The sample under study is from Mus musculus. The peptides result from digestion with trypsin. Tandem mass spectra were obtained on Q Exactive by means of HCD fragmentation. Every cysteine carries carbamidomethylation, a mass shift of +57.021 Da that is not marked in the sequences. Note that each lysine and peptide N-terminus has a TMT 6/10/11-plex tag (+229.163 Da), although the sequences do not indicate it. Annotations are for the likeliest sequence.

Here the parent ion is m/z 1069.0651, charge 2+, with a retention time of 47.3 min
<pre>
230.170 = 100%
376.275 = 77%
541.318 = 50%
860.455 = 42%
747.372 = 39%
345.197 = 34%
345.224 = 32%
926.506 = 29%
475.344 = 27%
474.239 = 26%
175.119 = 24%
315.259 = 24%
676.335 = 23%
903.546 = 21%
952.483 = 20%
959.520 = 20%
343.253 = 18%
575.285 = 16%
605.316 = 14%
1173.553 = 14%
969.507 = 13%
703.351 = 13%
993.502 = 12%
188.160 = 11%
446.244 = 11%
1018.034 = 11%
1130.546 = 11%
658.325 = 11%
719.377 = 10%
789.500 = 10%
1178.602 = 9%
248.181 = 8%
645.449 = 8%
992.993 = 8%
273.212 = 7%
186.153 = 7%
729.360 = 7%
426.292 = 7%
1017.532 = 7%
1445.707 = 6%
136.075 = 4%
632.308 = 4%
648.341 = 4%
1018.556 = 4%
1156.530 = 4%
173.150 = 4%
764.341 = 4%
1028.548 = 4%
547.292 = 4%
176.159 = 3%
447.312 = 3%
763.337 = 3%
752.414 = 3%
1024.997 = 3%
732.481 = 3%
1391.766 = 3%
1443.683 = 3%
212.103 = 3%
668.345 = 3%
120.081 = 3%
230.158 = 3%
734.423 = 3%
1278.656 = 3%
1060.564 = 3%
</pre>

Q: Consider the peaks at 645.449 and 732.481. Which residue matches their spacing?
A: The interval measures 87.032 and matches serine (S), residue mass 87.032.

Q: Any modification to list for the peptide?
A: No reportable modification.

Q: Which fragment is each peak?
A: 376.28 -> y1 +K, 475.34 -> y2 +V, 645.45 -> y4 +GL, 732.48 -> y5 +S, 789.50 -> y6 +G, 903.55 -> y7 +N, 1178.60 -> y9 +CD, 345.20 -> b1 +D, 474.24 -> b2 +E, 575.29 -> b3 +T, 676.34 -> b4 +T, 747.37 -> b5 +A, 860.46 -> b6 +L, 959.52 -> b7 +V, 658.33 -> b4-H2O, 729.36 -> b5-H2O, 446.24 -> a2, 547.29 -> a3, 648.34 -> a4, 719.38 -> a5, 230.17 -> whole tag

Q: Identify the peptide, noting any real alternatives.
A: DETTALVCDNGSGLVK
P(correct): 99%
Lower-ranked matches: none

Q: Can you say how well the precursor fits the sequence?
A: The error is +0.9 ppm relative to the theoretical m/z of 1069.0642.

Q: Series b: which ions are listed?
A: b1, b2, b3, b4, b5, b6 and b7.

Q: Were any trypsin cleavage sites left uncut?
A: No missed cleavages.

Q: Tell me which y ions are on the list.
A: y1, y2, y4, y5, y6, y7 and y9.